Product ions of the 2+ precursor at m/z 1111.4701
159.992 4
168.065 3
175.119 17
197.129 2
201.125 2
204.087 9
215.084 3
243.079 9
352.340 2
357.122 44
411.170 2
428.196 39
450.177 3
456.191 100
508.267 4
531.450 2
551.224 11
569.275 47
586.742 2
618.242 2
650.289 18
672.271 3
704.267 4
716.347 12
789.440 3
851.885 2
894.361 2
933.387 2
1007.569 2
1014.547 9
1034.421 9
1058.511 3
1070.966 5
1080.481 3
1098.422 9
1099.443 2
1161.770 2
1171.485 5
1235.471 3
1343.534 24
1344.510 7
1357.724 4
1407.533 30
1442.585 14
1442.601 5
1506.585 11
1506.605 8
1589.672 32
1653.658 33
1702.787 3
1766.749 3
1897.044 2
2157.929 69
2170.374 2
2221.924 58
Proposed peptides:
#1 C(+39.99)VNVIFVGDHGM(+15.99)EDVTC(+57.02)DR (0.75)
Neutral mass: 2220.926 Da
What each peak is: 175.119 (y1) | 201.125 (internal-VT) | 215.084 (a2) | 243.079 (b2) | 357.122 (b3) | 428.196 (a4) | 450.177 (y3) | 456.191 (b4) | 551.224 (y4) | 569.275 (b5) | 618.242 (y10 2+) | 650.289 (y5) | 672.271 (y12-CH4SO 2+) | 704.267 (y12 2+) | 716.347 (b6) | 894.361 (y7) | 1034.421 (y9-CH4SO) | 1098.422 (y9) | 1171.485 (y10-CH4SO) | 1235.471 (y10) | 1343.534 (y12-CH4SO) | 1407.533 (y12) | 1442.601 (y13-CH4SO) | 1506.585 (y13) | 1589.672 (y14-CH4SO) | 1653.658 (y14) | 1766.749 (y15) | 2221.924 (precursor)

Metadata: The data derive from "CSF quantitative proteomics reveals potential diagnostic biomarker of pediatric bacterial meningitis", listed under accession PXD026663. The specimen is from Homo sapiens. Recorded for this sample: material: cerebrospinal fluid. Peptides were produced with trypsin as the protease. Spectrometer: Q Exactive. Charge deconvolution was applied to those fragments whose charge was readable.